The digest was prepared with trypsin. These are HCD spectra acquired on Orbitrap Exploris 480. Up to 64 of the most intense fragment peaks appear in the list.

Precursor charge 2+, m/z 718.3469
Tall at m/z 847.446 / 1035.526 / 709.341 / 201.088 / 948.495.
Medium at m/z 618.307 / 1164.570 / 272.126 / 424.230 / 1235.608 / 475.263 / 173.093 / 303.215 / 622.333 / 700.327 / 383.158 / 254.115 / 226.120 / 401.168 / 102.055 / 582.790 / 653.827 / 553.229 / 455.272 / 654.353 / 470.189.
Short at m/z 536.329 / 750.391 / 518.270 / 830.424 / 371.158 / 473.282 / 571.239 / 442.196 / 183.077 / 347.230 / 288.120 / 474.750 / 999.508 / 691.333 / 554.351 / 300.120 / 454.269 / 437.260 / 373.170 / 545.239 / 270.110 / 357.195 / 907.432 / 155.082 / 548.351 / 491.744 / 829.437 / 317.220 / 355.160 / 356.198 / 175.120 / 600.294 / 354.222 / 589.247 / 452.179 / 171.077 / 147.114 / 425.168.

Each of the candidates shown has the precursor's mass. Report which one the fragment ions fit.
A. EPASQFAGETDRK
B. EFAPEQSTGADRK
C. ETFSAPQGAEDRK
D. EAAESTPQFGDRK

D. The b and y ion matches total 3 for A, 3 for B, 3 for C and 20 for D.

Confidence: 99%
Ions assigned:
102.055  a1
147.114  y1
173.093  a2
183.077  b2-H2O
201.088  b2
226.120  int PQ
254.115  b3-H2O
270.110  int AES-H2O
272.126  b3
288.120  int AES
303.215  y2
383.158  b4-H2O
401.168  b4
424.230  y7^2
470.189  b5-H2O
474.750  y8^2
475.263  y4
518.270  y9^2
545.239  int PQFGD
571.239  b6-H2O
582.790  y10^2
589.247  b6
618.307  y11^2
622.333  y5
653.827  y12^2
709.341  parent-H2O^2
750.391  y6
829.437  y7-H2O
830.424  y7-NH3
847.446  y7
948.495  y8
1035.526  y9
1164.570  y10
1235.608  y11